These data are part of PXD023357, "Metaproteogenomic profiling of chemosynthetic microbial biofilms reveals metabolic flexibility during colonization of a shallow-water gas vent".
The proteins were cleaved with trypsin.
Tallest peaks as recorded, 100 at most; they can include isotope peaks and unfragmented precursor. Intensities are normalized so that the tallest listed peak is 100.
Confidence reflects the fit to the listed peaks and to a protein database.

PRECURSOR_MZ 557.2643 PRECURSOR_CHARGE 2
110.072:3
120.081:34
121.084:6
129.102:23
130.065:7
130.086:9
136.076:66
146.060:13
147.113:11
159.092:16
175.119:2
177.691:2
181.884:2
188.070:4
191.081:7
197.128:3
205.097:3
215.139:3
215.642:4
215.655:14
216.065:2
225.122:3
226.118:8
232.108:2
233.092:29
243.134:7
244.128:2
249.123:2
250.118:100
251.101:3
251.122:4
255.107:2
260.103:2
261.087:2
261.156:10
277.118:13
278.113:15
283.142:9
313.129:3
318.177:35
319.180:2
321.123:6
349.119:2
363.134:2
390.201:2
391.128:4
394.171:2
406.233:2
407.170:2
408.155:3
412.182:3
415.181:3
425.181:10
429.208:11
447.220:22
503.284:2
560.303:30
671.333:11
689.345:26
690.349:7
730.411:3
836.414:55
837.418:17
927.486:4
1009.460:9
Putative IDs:
1) NYFEIEGNK, high, 99%
Molecular formula: C50H72N12O17 | Error: +0.2 ppm | Cleavages seen: 7 of 8 | Neutral mass: 1112.514 Da
Identified fragments:
| m/z | ion |
|---|---|
| 120.081 | imm F |
| 121.084 | imm F isotope |
| 129.102 | y1-H2O+ |
| 130.086 | y1-NH3+ |
| 136.076 | imm Y |
| 147.113 | y1+ |
| 215.139 | internal-EI-CO |
| 225.122 | internal-EI-H2O |
| 243.134 | internal-EI |
| 244.128 | y2-NH3+ |
| 249.123 | internal-FE-CO |
| 250.118 | a2+ |
| 251.122 | a2+ isotope |
| 260.103 | b2-H2O+ |
| 261.087 | b2-NH3+ |
| 261.156 | y2+ |
| 277.118 | internal-FE |
| 278.113 | b2+ |
| 318.177 | y3+ |
| 319.180 | y3+ isotope |
| 390.201 | internal-FEI |
| 407.170 | b3-H2O+ |
| 408.155 | b3-NH3+ |
| 425.181 | b3+ |
| 429.208 | y4-H2O+ |
| 447.220 | y4+ |
| 560.303 | y5+ |
| 671.333 | y6-H2O+ |
| 689.345 | y6+ |
| 690.349 | y6+ isotope |
| 836.414 | y7+ |
| 837.418 | y7+ isotope |